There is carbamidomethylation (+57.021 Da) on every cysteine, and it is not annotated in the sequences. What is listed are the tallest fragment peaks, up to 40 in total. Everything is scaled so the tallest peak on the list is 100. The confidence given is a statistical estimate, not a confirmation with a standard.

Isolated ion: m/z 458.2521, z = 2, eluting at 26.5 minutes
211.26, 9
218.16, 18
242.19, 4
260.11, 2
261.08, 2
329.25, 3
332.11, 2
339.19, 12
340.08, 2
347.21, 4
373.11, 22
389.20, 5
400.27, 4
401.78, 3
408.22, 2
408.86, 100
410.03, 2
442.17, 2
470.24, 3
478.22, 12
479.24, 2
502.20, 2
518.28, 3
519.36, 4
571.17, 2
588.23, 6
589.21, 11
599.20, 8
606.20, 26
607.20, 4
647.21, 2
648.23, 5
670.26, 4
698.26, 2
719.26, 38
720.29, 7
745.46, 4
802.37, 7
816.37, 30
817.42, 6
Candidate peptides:
1) VPLQMEAK: tentative
2) VPIQMEAK: tentative
I/L variants: identical fragment masses.
Peak annotations under the best match:
218.16 y2
329.25 y3-H2O
347.21 y3
408.86 y7^2+
478.22 y4
479.24 y4 iso1
588.23 y5-H2O
589.21 y5-NH3
606.20 y5
607.20 y5 iso1
670.26 a6
719.26 y6
720.29 y6 iso1
816.37 y7
817.42 y7 iso1

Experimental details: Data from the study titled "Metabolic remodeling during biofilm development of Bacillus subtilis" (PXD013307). The sample material stems from Bacillus subtilis subsp. subtilis NCIB 3610 = ATCC 6051 = DSM 10. Sample conditions: strain: NCIB 3610; material: pellicle biofilm cells; time: 28 h. Proteolysis: trypsin. Method used for fragmentation: HCD. Fragment m/z values are accurate only to about 0.5.